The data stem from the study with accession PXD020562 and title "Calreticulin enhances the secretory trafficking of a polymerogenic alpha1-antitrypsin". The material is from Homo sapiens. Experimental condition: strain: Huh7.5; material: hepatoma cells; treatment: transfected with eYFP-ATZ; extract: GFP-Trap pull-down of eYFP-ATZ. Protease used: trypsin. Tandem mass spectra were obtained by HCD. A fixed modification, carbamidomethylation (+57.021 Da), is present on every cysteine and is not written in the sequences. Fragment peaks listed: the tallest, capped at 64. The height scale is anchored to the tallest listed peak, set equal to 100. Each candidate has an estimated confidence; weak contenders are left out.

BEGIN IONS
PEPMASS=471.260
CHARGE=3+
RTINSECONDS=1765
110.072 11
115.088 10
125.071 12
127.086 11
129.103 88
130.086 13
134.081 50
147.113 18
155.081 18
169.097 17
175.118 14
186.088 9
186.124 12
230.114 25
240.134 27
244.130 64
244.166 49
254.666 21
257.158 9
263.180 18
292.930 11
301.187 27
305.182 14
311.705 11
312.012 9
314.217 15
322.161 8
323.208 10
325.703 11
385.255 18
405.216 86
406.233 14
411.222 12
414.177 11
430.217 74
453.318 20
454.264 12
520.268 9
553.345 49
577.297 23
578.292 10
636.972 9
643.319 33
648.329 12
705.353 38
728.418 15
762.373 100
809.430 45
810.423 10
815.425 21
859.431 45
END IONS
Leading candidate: KGKPAAPGGAGNTGTK
Certainty: near certain, 99%
Mods: none
Formula: C59H102N20O20
Calculated mass: 1410.7579 Da
Share of listed intensity explained: 46%
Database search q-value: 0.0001
Source protein: Cytoskeleton-associated protein 5 (CKAP5, Q14008)
Protein positions: 557-572
Species: Homo sapiens
Observed mass: 1410.758 Da
Residues the ladder does not order: K1-G2, P4-A6, G14-T15
What each peak is: {"147.113": "y1+", "305.182": "y3+", "406.233": "y4+", "520.268": "y5+", "577.297": "y6+", "648.329": "y7+", "705.353": "y8+", "762.373": "y9+", "859.431": "y10+", "430.217": "y10++", "186.124": "b2+", "314.217": "b3+", "553.345": "b6+", "325.703": "b7++", "129.103": "y1-H2O+", "130.086": "y1-NH3+", "169.097": "b2-NH3+", "186.088": "internal-GGA", "240.134": "internal-PAA"}